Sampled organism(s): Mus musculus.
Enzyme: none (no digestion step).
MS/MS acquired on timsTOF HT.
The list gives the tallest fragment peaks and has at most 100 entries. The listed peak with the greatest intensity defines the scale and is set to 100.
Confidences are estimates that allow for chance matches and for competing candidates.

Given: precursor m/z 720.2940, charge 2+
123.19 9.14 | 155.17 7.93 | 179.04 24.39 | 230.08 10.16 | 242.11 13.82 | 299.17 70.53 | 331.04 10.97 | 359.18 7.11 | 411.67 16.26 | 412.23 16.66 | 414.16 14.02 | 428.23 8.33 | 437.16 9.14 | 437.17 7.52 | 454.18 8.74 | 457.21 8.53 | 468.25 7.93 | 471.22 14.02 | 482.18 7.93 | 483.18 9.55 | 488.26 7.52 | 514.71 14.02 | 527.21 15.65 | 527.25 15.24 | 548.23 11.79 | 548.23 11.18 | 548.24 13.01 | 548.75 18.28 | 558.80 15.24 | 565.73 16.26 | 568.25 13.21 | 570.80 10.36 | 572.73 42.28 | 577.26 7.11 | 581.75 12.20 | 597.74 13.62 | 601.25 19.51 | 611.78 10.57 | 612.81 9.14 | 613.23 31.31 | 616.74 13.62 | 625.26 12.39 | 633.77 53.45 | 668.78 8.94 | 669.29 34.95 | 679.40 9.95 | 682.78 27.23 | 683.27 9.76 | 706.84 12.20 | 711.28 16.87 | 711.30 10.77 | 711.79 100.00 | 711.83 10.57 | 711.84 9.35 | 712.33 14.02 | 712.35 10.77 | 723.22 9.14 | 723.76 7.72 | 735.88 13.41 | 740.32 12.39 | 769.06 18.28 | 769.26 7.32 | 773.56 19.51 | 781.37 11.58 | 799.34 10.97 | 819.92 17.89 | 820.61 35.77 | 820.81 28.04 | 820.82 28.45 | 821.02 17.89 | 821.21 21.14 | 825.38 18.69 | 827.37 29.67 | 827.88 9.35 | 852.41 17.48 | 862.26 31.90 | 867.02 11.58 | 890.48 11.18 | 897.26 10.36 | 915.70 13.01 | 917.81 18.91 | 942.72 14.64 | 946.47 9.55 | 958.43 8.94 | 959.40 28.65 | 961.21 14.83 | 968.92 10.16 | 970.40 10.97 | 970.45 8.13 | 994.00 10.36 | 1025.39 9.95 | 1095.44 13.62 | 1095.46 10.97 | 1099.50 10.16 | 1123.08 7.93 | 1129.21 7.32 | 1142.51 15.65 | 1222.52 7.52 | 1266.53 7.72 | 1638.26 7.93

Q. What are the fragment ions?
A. y7+ (740.32) | y8+ +S (827.37) | y10+ +HM (1095.46) | y10++ (548.23) | y12+ +NG (1266.53) | y12++ (633.77) | b4+ (482.18) | b5+ +M (613.23) | b8+ +SNR (970.40) | b10++ +SS (572.73) | b11++ +G (601.25) | b12++ +Y (682.78) | y12-NH3++ (625.26) | a4+ (454.18) | parent-H2O++ (711.28) | parent-NH3++ (711.79)

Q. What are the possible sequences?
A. (+42.01)-MNGHMSNRSSGYG
Reliability: confident

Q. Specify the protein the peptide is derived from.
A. Epidermal growth factor receptor kinase substrate 8 (Eps8, Q08509), residues 1 to 13.

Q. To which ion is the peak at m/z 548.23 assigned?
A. At m/z 548.23 the ion is y10++, which denotes the last 10 residues (HMSNRSSGYG), charge 2+.

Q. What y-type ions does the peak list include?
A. y7, y8, y10 and y12.

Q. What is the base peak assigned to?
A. What appears at m/z 711.79 is parent-NH3++, namely the whole peptide after loss of ammonia.